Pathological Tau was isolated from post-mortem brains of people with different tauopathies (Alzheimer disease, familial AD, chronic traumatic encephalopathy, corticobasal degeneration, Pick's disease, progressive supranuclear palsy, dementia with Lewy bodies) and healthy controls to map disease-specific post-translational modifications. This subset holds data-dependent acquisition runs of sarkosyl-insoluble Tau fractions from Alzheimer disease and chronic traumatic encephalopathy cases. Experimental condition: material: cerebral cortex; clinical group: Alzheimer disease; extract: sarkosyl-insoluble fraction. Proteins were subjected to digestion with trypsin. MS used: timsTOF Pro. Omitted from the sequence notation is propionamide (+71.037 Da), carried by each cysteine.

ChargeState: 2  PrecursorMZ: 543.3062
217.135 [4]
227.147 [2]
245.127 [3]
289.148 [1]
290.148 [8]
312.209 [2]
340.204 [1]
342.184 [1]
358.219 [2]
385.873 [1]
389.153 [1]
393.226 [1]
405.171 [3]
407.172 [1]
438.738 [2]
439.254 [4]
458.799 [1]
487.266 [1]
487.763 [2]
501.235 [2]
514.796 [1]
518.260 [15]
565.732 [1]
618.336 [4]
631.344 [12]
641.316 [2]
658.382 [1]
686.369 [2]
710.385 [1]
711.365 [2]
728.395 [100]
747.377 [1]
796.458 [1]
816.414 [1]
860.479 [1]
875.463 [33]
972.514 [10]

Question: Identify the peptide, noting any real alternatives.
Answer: {"LPFPIIDDR": 0.99}

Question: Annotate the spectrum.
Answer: 217.135 (PF-CO internal), 245.127 (PF internal), 290.148 (y2), 340.204 (b3-H2O), 342.184 (PFP internal), 358.219 (b3), 405.171 (y3), 439.254 (PIID internal), 501.235 (y4-NH3), 518.260 (y4), 631.344 (y5), 710.385 (y6-H2O), 711.365 (y6-NH3), 728.395 (y6), 796.458 (b7), 875.463 (y7), 972.514 (y8)